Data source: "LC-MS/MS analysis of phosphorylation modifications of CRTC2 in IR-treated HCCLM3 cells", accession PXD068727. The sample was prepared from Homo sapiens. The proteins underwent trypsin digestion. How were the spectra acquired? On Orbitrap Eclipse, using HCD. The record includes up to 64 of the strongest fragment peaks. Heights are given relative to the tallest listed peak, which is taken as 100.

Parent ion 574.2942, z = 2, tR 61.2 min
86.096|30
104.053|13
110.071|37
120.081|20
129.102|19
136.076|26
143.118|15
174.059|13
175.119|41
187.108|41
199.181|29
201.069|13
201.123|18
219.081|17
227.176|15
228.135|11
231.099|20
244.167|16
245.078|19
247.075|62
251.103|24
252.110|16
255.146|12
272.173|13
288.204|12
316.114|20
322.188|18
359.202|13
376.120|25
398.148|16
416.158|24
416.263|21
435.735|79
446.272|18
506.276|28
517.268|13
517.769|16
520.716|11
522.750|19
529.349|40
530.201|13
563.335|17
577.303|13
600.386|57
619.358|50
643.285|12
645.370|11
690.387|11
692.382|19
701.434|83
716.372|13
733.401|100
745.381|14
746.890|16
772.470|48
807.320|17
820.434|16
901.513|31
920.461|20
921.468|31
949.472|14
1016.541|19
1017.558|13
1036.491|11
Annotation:
701.434  y6
247.075  b2
600.386  y5
772.470  y7
175.119  y1
529.349  y4
901.513  y8
86.096  L/I immonium
376.120  b3
416.263  y3
316.114  internal DEA
1016.541  y9
219.081  a2
104.053  M immonium
288.204  y2
Ranking:
- MDEATALQLR, very strong
Mods: none
Theoretical neutral mass: 1146.5703 Da
Species: Homo sapiens
Observed mass: 1146.574 Da
Peptide ends: one end was not made by the enzyme